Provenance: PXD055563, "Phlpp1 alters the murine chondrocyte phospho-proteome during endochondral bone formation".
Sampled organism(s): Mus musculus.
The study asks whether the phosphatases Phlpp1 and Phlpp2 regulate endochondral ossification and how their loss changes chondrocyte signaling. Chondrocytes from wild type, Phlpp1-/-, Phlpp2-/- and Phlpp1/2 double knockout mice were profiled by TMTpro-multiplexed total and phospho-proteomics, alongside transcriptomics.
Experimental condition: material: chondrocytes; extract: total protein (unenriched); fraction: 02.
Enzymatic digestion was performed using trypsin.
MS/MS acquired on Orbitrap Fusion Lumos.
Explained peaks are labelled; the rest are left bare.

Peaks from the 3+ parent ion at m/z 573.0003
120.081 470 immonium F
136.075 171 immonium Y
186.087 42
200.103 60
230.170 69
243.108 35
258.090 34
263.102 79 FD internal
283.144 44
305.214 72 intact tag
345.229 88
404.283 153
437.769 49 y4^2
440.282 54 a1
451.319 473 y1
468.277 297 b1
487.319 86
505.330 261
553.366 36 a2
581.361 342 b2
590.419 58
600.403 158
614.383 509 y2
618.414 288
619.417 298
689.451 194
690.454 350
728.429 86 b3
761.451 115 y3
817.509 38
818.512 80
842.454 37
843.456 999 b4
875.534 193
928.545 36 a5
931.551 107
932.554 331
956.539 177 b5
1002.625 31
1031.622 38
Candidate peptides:
* (tmtpro)-YIFDLFYK(tmtpro), near certain, 99%
Calculated monoisotopic mass: 1715.9784 Da
Intensity explained: 56%
Cleavages seen: 7 of 7
Source protein: Protein BUD31 homolog (Bud31, Q6PGH1)
Residues: 59-66
Species: Mus musculus
Neutral mass: 1715.979 Da